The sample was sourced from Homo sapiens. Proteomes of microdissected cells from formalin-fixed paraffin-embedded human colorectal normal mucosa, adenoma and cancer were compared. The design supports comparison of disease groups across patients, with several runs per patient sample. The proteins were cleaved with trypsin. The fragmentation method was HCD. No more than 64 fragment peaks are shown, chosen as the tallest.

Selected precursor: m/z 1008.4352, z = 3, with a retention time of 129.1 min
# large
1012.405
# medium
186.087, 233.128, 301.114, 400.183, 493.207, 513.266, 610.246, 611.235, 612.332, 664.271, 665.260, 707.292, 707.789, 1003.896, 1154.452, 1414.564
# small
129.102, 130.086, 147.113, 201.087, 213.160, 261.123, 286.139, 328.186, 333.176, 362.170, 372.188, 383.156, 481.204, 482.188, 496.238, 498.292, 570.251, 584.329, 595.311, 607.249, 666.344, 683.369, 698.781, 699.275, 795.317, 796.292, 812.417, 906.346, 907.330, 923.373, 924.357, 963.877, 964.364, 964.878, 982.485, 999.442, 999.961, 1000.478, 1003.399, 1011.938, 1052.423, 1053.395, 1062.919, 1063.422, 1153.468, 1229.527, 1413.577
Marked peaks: 129.102 = y1-H2O, 130.086 = y1-NH3, 147.113 = y1, 186.087 = b2, 201.087 = internal AE, 213.160 = internal VL, 233.128 = internal PY-CO, 261.123 = internal PY, 286.139 = internal ADV, 301.114 = b3, 328.186 = internal DVL, 333.176 = y3, 362.170 = internal PYT, 372.188 = a4, 383.156 = b4-NH3, 400.183 = b4, 482.188 = internal PPGN(+0.98)D, 493.207 = y4, 496.238 = b5-NH3, 513.266 = b5, 595.311 = b6-NH3, 607.249 = y5, 611.235 = internal PPGN(+0.98)DE, 612.332 = b6, 664.271 = y6, 666.344 = b7-NH3, 683.369 = b7, 698.781 = y12-NH3^2+, 707.292 = y12^2+, 795.317 = y7, 812.417 = b8, 906.346 = y8-NH3, 923.373 = y8, 963.877 = y17^2+, 982.485 = b10-H2O, 1003.399 = y18-H2O^2+, 1003.896 = y18-NH3^2+, 1012.405 = y18^2+, 1052.423 = y9, 1062.919 = y19^2+, 1063.422 = y19^2+ 13C, 1153.468 = y10, 1413.577 = y12
Likeliest peptide: NADVLVAESTPPGN(+0.98)DEPYTEQMGNC(+57.02)GEK
Probability: 40%
Alternative assignments: NADVLVAESTPPGNDEPYTEQ(+0.98)MGNC(+57.02)GEK (35%); NADVLVAESTPPGNDEPYTEQMGN(+0.98)C(+57.02)GEK (25%)
The site of the modification is ambiguous.
Source protein: Calcium-activated chloride channel regulator 1 (CLCA1, A8K7I4)
Residues: 101-128
Precursor neutral mass: 3022.284 Da